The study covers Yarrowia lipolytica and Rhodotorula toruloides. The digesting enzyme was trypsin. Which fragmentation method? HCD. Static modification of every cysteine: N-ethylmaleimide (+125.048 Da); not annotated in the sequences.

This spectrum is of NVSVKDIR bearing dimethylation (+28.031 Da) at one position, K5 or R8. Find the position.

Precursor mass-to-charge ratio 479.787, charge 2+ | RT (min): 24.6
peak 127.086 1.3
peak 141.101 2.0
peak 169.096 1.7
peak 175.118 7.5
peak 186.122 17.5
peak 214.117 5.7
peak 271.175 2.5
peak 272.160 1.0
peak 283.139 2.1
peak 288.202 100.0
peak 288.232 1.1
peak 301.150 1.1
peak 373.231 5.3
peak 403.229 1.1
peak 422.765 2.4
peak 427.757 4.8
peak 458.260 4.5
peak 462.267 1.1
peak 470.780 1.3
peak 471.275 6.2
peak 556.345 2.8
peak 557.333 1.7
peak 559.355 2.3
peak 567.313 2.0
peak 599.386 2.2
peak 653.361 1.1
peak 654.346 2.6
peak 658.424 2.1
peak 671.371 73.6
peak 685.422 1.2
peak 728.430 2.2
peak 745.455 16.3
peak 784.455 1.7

The peptide is NVSVK(me2)DIR, with the modification on K5. K5 accounts for y1 at 175.118, y2 at 288.202 and b6 at 671.371, which R8 cannot do.

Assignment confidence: high
Peak labels: y1 = 175.118, a2 = 186.122, b2 = 214.117, y2-NH3 = 271.175, internal K(me2)D = 272.160, b3-H2O = 283.139, y2 = 288.202, b3 = 301.150, y6++ = 373.231, y3 = 403.229, y7++ = 422.765, internal SVK(me2)D = 458.260, precursor-H2O++ = 470.780, precursor-NH3++ = 471.275, b5 = 556.345, y4 = 559.355, b6-H2O = 653.361, b6-NH3 = 654.346, y5 = 658.424, b6 = 671.371, y6-NH3 = 728.430, y6 = 745.455, b7 = 784.455